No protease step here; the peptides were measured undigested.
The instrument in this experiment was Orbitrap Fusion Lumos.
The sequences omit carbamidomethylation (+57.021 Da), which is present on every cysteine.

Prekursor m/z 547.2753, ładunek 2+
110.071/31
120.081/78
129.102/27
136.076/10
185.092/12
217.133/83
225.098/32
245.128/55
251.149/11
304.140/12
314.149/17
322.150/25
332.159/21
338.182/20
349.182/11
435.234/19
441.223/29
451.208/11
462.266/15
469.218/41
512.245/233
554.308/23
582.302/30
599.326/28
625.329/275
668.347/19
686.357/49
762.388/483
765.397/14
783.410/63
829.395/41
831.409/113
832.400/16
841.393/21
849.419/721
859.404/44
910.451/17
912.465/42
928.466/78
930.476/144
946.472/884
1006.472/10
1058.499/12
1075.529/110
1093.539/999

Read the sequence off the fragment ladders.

The 2+ precursor ion, m/z 547.2753, has neutral mass 1092.536 Da.

y series from the C-terminal end, starting value H2O + H+ (19.018):
y2 338.182: +319.164 = possibly R + Y (order not shown)
y4 512.245: +174.063 = a gap consistent with S + S
y5 625.329: +113.084 = L/I
y6 762.388: +137.059 = H
y7 849.419: +87.031 = S
y8 946.472: +97.053 = P
Remainder from the last y ion to MH+: 147.07 = F

b-ion series, N-terminus onward, starting at 1.007 (a proton):
b2 245.128: +244.121 = possibly F + P, or L/I + M (order not shown)
b3 332.159: +87.031 = S
b4 469.218: +137.059 = H
b5 582.302: +113.084 = L/I
b(n) 912.465: +330.163 = a gap (residues unknown)
The whole peptide (MH+ - H2O) lies 163.07 above the last b ion, matching Y

From b 912.465, y 338.182 and the neutral mass: 156.10 = R

So far the sequence reads FPSHL<gap 174.063>RY, with masses in place of the unread parts. I and L are not distinguished.

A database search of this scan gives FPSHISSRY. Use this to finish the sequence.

The gap of 174.063 is SS, calculated 174.064.
Whole peptide: calculated 1092.535 Da, measured 1092.536.

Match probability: 0.99
Fragment matches:
110.07 → imm(H)
120.08 → imm(F)
136.08 → imm(Y)
185.09 → int PS
217.13 → a2
225.10 → int SH
245.13 → b2
251.15 → int HI
304.14 → int PSH-H2O
314.15 → b3-H2O
322.15 → int PSH
332.16 → b3
338.18 → y2
435.23 → int PSHI
441.22 → a4
451.21 → b4-H2O
469.22 → b4
512.25 → y4
554.31 → a5
582.30 → b5
625.33 → y5
762.39 → y6
831.41 → y7-H2O
832.40 → y7-NH3
849.42 → y7
912.47 → b8
928.47 → y8-H2O
946.47 → y8
1093.54 → precursor